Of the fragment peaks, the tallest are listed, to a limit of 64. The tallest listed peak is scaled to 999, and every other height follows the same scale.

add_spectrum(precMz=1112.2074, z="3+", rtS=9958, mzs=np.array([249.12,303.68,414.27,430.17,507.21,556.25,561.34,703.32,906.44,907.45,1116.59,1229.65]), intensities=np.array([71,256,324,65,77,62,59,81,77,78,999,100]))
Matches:
#1 TFEELFQGVYALDWENYLPLGC(+57.02)QFPVAK (90%)
Mods: carbamidomethylation on C22
Share of listed intensity explained: 81%
Cleavages seen: 6 of 27
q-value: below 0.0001
Species: Streptococcus mutans
What each peak is: 249.12 -> b2; 414.27 -> y4; 430.17 -> int WEN; 507.21 -> b4; 561.34 -> y5; 703.32 -> int PLGC(+57.02)QF; 906.44 -> y8; 907.45 -> y8 M+1; 1116.59 -> y10

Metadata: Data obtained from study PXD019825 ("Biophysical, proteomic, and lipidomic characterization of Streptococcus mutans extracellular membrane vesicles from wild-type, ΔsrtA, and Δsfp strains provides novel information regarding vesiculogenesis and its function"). The sample analysed here came from Streptococcus mutans serotype C. Sample details: material: cytoplasmic membrane; medium: Terleckyj defined medium; genotype: wild type. Digested with trypsin. Measurements were performed with Q Exactive HF as the instrument.